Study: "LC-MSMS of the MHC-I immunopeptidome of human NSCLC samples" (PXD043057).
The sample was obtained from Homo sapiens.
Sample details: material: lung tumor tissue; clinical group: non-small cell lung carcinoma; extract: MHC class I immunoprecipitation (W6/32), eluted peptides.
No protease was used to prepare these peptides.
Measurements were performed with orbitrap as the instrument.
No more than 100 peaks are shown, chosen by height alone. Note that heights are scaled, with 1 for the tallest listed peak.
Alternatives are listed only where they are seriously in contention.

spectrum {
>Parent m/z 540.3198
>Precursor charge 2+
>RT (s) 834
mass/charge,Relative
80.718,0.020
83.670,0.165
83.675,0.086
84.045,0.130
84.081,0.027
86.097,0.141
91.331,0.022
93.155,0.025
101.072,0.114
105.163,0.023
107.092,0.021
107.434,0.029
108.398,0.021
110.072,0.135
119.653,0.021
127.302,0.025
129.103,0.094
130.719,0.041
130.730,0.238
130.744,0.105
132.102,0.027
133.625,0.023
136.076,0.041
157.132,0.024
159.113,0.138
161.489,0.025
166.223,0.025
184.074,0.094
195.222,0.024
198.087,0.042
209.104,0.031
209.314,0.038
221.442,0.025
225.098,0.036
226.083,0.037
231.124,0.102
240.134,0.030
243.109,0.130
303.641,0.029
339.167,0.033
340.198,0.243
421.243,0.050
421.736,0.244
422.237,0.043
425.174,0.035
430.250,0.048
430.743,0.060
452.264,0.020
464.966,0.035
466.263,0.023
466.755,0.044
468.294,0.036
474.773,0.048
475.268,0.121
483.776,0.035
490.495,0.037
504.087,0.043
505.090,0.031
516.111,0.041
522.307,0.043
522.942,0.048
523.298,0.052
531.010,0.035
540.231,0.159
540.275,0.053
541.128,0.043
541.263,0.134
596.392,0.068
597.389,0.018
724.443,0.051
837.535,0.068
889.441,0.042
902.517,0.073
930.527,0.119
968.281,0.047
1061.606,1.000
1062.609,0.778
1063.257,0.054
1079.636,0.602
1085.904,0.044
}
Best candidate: QNLQKKHAL
Estimated confidence: 99%
Could also be: -
Mods: none
Elemental formula: C47H82N16O13
Explained intensity: 30%
Source protein: Spectrin alpha chain, non-erythrocytic 1 (SPTAN1, Q13813)
Position in protein: 714-722
Matched peaks:
  132.102 y1
  340.198 y3
  468.294 y4
  596.392 y5
  724.443 y6
  837.535 y7
  243.109 b2
  474.773 b8 2+
  225.098 b2-H2O
  226.083 b2-NH3
  339.167 b3-NH3
  430.250 b7-H2O 2+
  430.743 b7-NH3 2+
  930.527 b8-H2O
  466.263 b8-NH3 2+
  101.072 a1
  1079.636 precursor
  84.045 Q-NH3 immonium
  84.081 K-NH3 immonium
  86.097 L/I immonium
  110.072 H immonium